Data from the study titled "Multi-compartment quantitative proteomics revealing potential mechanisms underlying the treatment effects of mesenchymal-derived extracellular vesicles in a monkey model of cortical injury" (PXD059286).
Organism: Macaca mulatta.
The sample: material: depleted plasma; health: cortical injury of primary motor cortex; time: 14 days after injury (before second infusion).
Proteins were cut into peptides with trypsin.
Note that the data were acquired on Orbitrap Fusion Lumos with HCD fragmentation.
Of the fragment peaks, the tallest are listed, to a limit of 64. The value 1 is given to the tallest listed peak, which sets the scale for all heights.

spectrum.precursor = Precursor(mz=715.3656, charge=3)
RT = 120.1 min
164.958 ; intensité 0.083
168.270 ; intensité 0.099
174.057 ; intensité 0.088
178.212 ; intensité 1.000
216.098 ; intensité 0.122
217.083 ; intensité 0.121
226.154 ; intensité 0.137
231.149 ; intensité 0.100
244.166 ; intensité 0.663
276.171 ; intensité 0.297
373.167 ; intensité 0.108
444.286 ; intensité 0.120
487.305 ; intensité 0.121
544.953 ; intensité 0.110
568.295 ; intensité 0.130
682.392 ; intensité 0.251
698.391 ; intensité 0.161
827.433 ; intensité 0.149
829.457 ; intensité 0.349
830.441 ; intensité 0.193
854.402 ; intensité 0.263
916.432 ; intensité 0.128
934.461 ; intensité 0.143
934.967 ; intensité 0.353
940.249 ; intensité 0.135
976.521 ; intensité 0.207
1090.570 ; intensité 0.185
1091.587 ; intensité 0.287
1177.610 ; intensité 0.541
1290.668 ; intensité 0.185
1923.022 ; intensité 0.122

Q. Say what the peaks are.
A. y2+ = 244.17, y4+ = 444.29, y6+ = 682.39, y7+ = 829.46, y8+ = 976.52, y9+ = 1090.57, y10+ = 1177.61, y11+ = 1290.67, y16++ = 934.97, b2+ = 276.17, b7+ = 854.40, y2-H2O+ = 226.15, internal SQ = 216.10, internal SE = 217.08

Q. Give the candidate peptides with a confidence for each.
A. FKSEFSQLSNFFTHSLPK
Assignment confidence: 99%
Close rivals: none found

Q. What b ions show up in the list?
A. b2 and b7.

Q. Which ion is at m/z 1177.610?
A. The ion y10+ accounts for m/z 1177.610: the last 10 residues (SNFFTHSLPK), charge 1+.

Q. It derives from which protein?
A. Histidine-rich glycoprotein (HRG, F6ZZL9), residues 508 to 525.